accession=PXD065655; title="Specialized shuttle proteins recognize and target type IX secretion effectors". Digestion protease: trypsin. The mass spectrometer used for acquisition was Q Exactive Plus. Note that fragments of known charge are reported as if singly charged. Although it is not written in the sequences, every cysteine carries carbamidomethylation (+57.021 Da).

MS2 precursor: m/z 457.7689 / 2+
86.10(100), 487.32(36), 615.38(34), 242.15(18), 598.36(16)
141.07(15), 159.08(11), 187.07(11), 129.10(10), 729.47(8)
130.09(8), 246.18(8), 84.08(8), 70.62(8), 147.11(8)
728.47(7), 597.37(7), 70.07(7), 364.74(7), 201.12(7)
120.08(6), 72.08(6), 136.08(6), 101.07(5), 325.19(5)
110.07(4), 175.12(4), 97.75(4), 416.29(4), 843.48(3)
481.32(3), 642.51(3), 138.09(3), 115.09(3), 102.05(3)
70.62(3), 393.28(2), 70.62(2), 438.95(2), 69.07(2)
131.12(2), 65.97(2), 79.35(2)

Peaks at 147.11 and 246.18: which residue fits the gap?
Taking the difference yields 99.07, in agreement with valine (V), residue mass 99.07.

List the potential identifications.
#1 ADIQAGLVK	0.99

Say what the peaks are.
imm. V = 72.08, imm. K-NH3 = 84.08, imm. L/I = 86.10, imm. Q = 101.07, y1-H2O = 129.10, y1-NH3 = 130.09, y1 = 147.11, a2 = 159.08, b2 = 187.07, IQ internal = 242.15, y2 = 246.18, y7²⁺ = 364.74, y4 = 416.29, y5 = 487.32, y6-NH3 = 598.36, y6 = 615.38, y7 = 728.47, y8 = 843.48